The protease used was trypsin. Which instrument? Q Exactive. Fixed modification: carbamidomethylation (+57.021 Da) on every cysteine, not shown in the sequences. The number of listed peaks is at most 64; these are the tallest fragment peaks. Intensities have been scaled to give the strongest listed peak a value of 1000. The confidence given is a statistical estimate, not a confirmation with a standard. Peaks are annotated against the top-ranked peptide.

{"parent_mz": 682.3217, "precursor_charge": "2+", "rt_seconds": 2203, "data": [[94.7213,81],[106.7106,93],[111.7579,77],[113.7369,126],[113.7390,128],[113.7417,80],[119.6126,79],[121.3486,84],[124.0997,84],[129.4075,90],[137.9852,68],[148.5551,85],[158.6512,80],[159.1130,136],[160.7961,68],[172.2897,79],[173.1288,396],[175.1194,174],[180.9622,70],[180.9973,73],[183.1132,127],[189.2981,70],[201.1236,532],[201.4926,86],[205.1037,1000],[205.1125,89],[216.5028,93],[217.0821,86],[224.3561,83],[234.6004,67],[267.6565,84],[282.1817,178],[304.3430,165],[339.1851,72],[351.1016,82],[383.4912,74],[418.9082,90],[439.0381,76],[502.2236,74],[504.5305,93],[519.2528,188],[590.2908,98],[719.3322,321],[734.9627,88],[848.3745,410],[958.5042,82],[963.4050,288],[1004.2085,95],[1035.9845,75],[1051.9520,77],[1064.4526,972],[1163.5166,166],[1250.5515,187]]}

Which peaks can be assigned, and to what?
173.1288 is a2 | 175.1194 is y1 | 183.1132 is b2-H2O | 201.1236 is b2 | 217.0821 is internal TD | 282.1817 is b3-H2O | 502.2236 is y4-NH3 | 519.2528 is y4 | 590.2908 is y5 | 719.3322 is y6 | 848.3745 is y7 | 963.4050 is y8 | 1064.4526 is y9 | 1163.5166 is y10 | 1250.5515 is y11

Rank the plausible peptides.
ISVTDEEASQER (0.99)

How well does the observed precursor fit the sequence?
From the calculated m/z, 682.3204, an error of +1.9 ppm follows.

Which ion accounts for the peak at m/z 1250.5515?
It is y11 at m/z 1250.5515: the last 11 residues (SVTDEEASQER), charge 1+.